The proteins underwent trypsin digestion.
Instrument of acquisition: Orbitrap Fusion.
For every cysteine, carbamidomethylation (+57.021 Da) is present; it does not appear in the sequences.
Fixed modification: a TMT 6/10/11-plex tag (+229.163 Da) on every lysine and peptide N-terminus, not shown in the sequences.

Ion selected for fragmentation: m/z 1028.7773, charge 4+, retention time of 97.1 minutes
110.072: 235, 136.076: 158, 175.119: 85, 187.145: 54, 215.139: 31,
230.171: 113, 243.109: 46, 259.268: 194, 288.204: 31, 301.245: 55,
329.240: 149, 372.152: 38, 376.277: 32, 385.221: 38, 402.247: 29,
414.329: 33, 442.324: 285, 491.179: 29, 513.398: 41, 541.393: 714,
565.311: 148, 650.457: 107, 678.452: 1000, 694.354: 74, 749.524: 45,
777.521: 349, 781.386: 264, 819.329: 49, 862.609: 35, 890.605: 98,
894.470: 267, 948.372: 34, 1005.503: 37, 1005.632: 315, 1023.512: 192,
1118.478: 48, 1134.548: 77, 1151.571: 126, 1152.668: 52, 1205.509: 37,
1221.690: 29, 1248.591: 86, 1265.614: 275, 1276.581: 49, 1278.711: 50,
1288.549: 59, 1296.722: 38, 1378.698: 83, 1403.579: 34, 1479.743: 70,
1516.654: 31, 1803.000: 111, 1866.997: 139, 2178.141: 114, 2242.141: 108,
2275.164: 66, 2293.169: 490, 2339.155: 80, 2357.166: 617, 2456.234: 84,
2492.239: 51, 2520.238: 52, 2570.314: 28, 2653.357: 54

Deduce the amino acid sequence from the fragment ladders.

Charge 4+ and m/z 1028.7773 put the neutral mass of the precursor at 4111.080 Da.

y ladder from the C-terminus, baseline water + proton = 19.018:
y1 175.119: +156.101 = R
y2 288.204: +113.085 = L/I
y3 402.247: +114.043 = N
y4 565.311: +163.064 = Y
y5 694.354: +129.043 = E
y6 781.386: +87.032 = S
y7 894.470: +113.084 = L/I
y8 1023.512: +129.042 = E
y9 1151.571: +128.059 = Q
y10 1265.614: +114.043 = N
y11 1378.698: +113.084 = L/I
y12 1479.743: +101.045 = T
Intact peptide (MH+) less the final y ion: 2632.34 = residues left unassigned

Here is the b series, read from the N-terminus and starting from a proton (1.007):
b1 329.240: +328.233 = V with the terminal +229.16
b2 442.324: +113.084 = L/I
b3 541.393: +99.069 = V
b4 678.452: +137.059 = H
b5 777.521: +99.069 = V
b6 890.605: +113.084 = L/I
b7 1005.632: +115.027 = D
b8 1152.668: +147.036 = M(+15.99)
b10 1296.722: +144.054 = tentatively G + S, order unknown
b? 1866.997: +570.275 = residues left unassigned
b? 2242.141: +375.144 = residues left unassigned
b? 2357.166: +115.025 = D
b? 2520.238: +163.072 = Y

b 2520.238 plus y 1479.743 differs from the neutral mass plus two protons by 113.11 = L/I

Putting the steps together: VLVHVLDM[+15.9949]{144.054}{570.275}{375.144}DYLTLNQELSEYNLR. This is not a full sequence. Any L could be I.

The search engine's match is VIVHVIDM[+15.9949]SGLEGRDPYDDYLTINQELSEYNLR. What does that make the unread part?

144.054 Da is SG, whose residues add up to 144.053.
570.275 Da is LEGRD, whose residues add up to 570.276.
375.144 Da is PYD, whose residues add up to 375.143.
The whole peptide comes to 4111.041 Da, against 4111.080 measured.

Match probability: 90%
Ions assigned: 175.119 (y1), 288.204 (y2), 402.247 (y3), 565.311 (y4), 694.354 (y5), 781.386 (y6), 894.470 (y7), 1023.512 (y8), 1151.571 (y9), 1265.614 (y10), 1378.698 (y11), 1479.743 (y12), 329.240 (b1), 442.324 (b2), 541.393 (b3), 678.452 (b4), 777.521 (b5), 890.605 (b6), 1005.632 (b7), 1152.668 (b8), 1296.722 (b10), 1866.997 (b15), 2242.141 (b18), 2357.166 (b19), 2520.238 (b20), 385.221 (y3-NH3), 1005.503 (y8-H2O), 1134.548 (y9-NH3), 1248.591 (y10-NH3), 1221.690 (b9-H2O), 1278.711 (b10-H2O), 1803.000 (b15-CH4SO), 2178.141 (b18-CH4SO), 2293.169 (b19-CH4SO), 2339.155 (b19-H2O), 2456.234 (b20-CH4SO), 301.245 (a1), 414.329 (a2), 513.398 (a3), 650.457 (a4), 749.524 (a5), 862.609 (a6), 2492.239 (a20), 187.145 (internal-LT-CO), 215.139 (internal-LT), 243.109 (internal-NQ), 372.152 (internal-NQE), 491.179 (internal-DPYD), 110.072 (H immonium), 136.076 (Y immonium), 230.171 (whole tag)